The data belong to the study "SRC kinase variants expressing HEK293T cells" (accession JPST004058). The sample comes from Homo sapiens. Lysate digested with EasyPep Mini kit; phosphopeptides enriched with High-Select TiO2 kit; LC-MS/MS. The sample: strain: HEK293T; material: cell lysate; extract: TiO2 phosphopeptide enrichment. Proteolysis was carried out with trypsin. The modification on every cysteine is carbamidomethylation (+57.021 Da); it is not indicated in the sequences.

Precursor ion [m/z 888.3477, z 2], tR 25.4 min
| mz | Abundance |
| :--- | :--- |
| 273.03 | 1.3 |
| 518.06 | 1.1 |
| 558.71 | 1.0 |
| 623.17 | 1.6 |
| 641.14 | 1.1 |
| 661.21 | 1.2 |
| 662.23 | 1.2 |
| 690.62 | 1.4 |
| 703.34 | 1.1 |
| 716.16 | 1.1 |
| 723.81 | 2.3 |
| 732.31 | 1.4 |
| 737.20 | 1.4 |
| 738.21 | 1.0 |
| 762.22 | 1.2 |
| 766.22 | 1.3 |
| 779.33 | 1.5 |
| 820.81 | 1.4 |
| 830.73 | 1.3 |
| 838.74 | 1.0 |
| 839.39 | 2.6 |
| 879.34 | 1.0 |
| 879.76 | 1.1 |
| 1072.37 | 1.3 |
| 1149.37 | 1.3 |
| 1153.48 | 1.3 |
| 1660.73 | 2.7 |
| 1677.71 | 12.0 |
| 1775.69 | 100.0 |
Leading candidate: DVY[Phospho]LS[Phospho]PRDDGYSTK
Posterior probability: 45%
Next best: another sequence or form - 55%
Marked peaks: 1775.69 -> precursor; 732.31 -> y12-98^2; 738.21 -> b5; 879.34 -> precursor-18^2